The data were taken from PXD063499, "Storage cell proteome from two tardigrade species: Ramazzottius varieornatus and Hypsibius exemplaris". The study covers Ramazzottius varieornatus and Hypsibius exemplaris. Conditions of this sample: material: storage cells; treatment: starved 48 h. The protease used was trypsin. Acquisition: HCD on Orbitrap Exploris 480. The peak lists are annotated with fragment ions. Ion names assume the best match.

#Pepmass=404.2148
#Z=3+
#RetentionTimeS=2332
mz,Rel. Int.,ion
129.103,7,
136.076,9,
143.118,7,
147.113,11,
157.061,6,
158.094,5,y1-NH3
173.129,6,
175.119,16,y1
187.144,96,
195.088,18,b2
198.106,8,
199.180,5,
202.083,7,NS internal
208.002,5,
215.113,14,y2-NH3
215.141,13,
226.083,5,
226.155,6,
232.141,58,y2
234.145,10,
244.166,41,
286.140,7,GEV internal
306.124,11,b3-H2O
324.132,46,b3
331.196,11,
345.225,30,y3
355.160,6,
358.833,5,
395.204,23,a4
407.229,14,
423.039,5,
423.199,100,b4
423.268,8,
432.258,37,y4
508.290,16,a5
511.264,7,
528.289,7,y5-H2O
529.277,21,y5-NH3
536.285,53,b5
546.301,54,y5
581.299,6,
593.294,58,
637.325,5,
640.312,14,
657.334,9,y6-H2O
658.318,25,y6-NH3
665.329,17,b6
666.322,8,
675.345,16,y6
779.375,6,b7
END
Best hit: HGEVLENSIGR
Estimated confidence: 90%
Runners-up: none
Modifications: none
Formula: C50H83N17O18
Monoisotopic mass: 1209.6102 Da
Error: +10.2 ppm
Matched intensity: 61%
Observed mass: 1209.623 Da
Order not fixed by the main ion series: H1-G2